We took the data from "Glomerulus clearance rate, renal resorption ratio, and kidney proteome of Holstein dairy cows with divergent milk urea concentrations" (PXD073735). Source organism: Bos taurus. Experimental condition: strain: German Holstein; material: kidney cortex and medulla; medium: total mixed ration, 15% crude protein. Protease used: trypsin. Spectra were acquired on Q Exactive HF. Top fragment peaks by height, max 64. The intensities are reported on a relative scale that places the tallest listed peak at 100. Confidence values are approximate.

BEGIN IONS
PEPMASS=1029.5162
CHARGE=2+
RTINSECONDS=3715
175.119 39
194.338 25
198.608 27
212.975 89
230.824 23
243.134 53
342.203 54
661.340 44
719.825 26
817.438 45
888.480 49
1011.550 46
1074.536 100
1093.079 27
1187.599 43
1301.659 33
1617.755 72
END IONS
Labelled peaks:
y10	1074.536
y15	1617.755
b3	342.203
b2	243.134
y8	888.480
y7	817.438
y5	661.340
y11	1187.599
y1	175.119
Putative peptide: ELVVSNNDIGEAGVQALC[Propionamide]R (0.98)
PTMs: propionamide on C18
Molecular formula: C85H144N26O31S
Explained intensity: 63%
Bond coverage: 9 of 18
Protein: Ribonuclease inhibitor (RNH1, A0AAA9SSX1)
Protein positions: 243-261
Protein's organism: Bos taurus
Measured neutral mass: 2057.018 Da